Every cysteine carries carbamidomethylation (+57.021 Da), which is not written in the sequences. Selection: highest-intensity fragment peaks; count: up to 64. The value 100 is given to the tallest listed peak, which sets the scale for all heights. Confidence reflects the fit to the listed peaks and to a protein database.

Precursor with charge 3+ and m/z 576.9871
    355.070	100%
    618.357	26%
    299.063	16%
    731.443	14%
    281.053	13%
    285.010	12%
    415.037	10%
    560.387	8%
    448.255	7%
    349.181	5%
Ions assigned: y3 (349.181); y4 (448.255); y6 (618.357); y7 (731.443)
Putative peptide: QDQLALESLLGLVSSR [90%]
Theoretical neutral mass: 1727.9418 Da
Precursor mass error: -1.3 ppm
Matched intensity: 25%
Neutral mass: 1727.939 Da
Residues whose order the peaks leave open: Q1-L9, G11-L12, S14-R16

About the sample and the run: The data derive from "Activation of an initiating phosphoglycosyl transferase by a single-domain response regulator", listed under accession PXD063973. Sampled organism(s): Myxococcus xanthus DK 1622. The sample: strain: DK1622 background; material: cells. Proteolysis: trypsin. Fragmentation was carried out by HCD, with Orbitrap Exploris 480 as the instrument.